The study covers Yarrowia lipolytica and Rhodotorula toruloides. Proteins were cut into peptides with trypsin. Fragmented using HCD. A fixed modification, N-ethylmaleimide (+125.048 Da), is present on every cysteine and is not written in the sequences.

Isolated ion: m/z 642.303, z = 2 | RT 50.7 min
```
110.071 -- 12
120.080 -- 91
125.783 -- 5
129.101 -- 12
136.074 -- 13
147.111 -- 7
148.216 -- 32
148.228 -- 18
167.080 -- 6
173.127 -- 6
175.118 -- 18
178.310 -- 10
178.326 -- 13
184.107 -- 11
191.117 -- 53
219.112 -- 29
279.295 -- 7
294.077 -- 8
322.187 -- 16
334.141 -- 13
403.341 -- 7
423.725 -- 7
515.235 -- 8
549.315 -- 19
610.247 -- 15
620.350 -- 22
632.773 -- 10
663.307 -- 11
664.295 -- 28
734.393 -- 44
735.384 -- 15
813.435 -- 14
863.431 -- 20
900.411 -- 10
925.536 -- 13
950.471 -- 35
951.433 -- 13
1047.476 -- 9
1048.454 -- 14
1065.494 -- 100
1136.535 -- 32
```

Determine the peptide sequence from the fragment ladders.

Precursor (2+) at m/z 642.303: neutral mass 1282.591 Da.

y series, read from the C-terminus, starting from water plus a proton (19.018):
y1 175.118: +156.100 = R
y2 322.187: +147.069 = F
y4 549.315: +227.128 = a gap that could be A + R, or L/I + N, or Q + V
y5 620.350: +71.035 = A
y6 734.393: +114.043 = N
y7 863.431: +129.038 = E
y8 950.471: +87.040 = S
y9 1065.494: +115.023 = tentatively D
y10 1136.535: +71.041 = A
Last y ion to whole peptide (MH+): 147.06 = F

b series, reading in from the N-terminus, initial value a proton (1.007):
b2 219.112: +218.105 = a gap that could be A + F
b3 334.141: +115.029 = tentatively D

Putting the steps together: FA<gap 115.029>SENA<gap 227.128>FR. This is not a full sequence.

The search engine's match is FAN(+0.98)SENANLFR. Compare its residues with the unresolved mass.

N(+0.98) accounts for the 115.029 gap (calc. 115.027).
NL accounts for the 227.128 gap (calc. 227.127).
Total: 1282.594 Da calculated, 1282.591 Da from the precursor.

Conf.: 0.99
Peak assignments: {"Imm-F": 120.080, "y1+": 175.118, "a2+": 191.117, "b2+": 219.112, "y2+": 322.187, "b3+": 334.141, "y4+": 549.315, "y5+": 620.350, "y6+": 734.393, "y7+": 863.431, "y8+": 950.471, "y9-H2O+": 1047.476, "y9-NH3+": 1048.454, "y9+": 1065.494, "y10+": 1136.535}